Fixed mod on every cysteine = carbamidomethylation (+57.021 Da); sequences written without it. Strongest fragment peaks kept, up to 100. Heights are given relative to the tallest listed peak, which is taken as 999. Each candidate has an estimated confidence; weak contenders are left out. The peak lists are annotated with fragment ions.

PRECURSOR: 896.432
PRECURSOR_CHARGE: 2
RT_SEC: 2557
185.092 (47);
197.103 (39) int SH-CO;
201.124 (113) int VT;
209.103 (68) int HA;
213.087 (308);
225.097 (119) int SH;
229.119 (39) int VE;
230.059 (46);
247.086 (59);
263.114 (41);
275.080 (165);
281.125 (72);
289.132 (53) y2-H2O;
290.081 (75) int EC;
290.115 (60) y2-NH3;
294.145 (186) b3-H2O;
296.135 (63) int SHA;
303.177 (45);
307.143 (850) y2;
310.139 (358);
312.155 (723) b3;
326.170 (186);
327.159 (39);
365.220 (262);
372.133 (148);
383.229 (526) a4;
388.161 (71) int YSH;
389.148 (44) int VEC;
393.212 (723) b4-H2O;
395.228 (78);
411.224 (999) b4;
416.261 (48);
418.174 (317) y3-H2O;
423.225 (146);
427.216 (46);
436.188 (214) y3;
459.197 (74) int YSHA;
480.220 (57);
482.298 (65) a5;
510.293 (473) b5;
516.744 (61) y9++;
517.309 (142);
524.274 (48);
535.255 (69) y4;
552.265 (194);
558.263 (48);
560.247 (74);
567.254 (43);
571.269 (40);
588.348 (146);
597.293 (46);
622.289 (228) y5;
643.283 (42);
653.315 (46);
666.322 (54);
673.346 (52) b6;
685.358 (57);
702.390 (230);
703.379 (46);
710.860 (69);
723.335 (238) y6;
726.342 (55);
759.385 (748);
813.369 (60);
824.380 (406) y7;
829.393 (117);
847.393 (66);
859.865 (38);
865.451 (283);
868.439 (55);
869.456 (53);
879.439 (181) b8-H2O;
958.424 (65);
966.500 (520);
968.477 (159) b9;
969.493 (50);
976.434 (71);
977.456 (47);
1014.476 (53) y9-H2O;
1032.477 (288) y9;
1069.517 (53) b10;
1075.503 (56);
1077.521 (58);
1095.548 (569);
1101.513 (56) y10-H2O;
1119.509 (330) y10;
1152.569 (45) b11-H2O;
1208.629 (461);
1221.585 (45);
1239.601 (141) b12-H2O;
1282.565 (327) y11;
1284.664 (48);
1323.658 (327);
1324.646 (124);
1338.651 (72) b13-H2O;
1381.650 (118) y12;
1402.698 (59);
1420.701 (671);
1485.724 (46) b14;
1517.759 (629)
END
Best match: [-17.0265]-QVTVVYSHATTSVECK
Confidence: firm, 99%
Other possibilities: n/a
Chemical formula: C77H122N20O27S; Monoisotopic mass: 1790.8509 Da; Backbone bonds with an ion: 11 of 15; Species: Leishmania mexicana; Residues the ladder does not order: Q1-T3, H8-A9, C15-K16
Probably mixed in: NCPPDLETYNATLQR (2+), giving 275.080 [b2], 303.177 [y2], 372.133 [b3], 416.261 [y3], 517.309 [y4], 588.348 [y5], 702.390 [y6], 865.451 [y7], 966.500 [y8], 1095.548 [y9], 1208.629 [y10], 1323.658 [y11], 1420.701 [y12], 1517.759 [y13]

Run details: The sample was taken from Leishmania mexicana MHOM/GT/2001/U1103. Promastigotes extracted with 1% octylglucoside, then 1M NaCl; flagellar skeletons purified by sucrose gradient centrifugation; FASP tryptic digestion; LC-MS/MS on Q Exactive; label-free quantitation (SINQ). Digestion protease: trypsin. These are HCD spectra acquired on Q Exactive.